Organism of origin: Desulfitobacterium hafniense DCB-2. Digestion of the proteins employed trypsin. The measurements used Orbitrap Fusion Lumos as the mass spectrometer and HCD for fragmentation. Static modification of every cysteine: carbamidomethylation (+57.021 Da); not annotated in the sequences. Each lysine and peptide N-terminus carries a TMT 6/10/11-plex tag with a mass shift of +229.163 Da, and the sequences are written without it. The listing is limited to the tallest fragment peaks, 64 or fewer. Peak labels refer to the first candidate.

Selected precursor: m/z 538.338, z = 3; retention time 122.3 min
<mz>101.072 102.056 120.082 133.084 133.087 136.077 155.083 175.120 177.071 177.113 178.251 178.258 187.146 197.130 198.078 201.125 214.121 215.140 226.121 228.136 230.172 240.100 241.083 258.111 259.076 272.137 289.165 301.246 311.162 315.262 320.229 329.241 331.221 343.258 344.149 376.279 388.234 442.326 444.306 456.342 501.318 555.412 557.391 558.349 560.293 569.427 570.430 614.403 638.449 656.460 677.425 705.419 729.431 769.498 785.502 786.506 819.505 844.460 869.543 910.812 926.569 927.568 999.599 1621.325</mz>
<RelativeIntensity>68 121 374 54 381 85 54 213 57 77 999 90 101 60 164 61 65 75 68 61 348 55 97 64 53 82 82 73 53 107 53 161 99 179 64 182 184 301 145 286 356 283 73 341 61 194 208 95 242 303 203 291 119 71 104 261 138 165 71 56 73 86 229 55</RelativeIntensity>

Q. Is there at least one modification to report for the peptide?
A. No modification to report.

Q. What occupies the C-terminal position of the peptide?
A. The residue is arginine (R).

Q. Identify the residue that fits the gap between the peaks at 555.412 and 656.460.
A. The spacing of 101.048 matches threonine (T), whose residue mass is 101.048.

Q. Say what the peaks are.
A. 175.12 is y1, 230.17 is whole tag, 272.14 is y2-NH3, 289.17 is y2, 301.25 is a1, 329.24 is b1, 344.15 is internal-LDD, 388.23 is y3, 442.33 is b2, 501.32 is y4, 555.41 is b3, 614.40 is y5, 638.45 is b4-H2O, 656.46 is b4, 729.43 is y6, 844.46 is y7, 999.60 is b7

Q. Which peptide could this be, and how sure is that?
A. VLLTLDDIIVNR
Est. probability: 0.99

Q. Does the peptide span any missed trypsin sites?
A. Missed cleavages: none.

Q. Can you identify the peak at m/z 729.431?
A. Peak at m/z 729.431, assigned y6: the last 6 residues (DIIVNR), charge 1+.